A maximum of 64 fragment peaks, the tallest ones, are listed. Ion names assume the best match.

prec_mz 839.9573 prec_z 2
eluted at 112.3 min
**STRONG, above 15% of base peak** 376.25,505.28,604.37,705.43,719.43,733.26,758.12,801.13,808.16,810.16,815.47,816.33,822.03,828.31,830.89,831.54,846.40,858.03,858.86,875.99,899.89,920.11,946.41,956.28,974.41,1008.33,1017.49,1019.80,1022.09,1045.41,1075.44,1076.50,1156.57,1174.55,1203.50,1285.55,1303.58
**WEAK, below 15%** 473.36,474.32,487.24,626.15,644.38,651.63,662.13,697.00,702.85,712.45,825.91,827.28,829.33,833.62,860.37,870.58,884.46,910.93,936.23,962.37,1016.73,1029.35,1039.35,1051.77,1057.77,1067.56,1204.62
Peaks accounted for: y1 +K(tmt) at 376.25; y2 +E at 505.28; y3 +V at 604.37; y4 +T at 705.43; y7 +ALQ at 1017.49; y8 +W at 1203.50; b6 at 662.13; b7 +A at 733.26; b8 +L at 846.40; b9 +Q at 974.41; b10 +T at 1075.44; b11 +V at 1174.55; b12 +E at 1303.58; y2-H2O at 487.24; y5-H2O at 815.47; b8-H2O at 828.31; b11-H2O at 1156.57; b12-H2O at 1285.55; y6 or a9 at 946.41; precursor-H2O^2 at 830.89; b8-H2O+i at 829.33; y8+i at 1204.62
Match: TTAAMWALQTVEK(tmt) - 0.99
Modifications: a TMT 6/10/11-plex tag on K13 | Elemental formula: C72[13C]4H124N17[15N]O22S | Backbone bonds with an ion: 8 of 12 | Species: Homo sapiens | Measured neutral mass: 1677.900 Da

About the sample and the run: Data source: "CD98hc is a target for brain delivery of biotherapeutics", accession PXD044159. The biological source of the sample is Homo sapiens. Digestion was done with trypsin. Mass spectrometer Orbitrap Fusion, fragmentation CID. The fragment scans are low resolution (about ±0.5 m/z).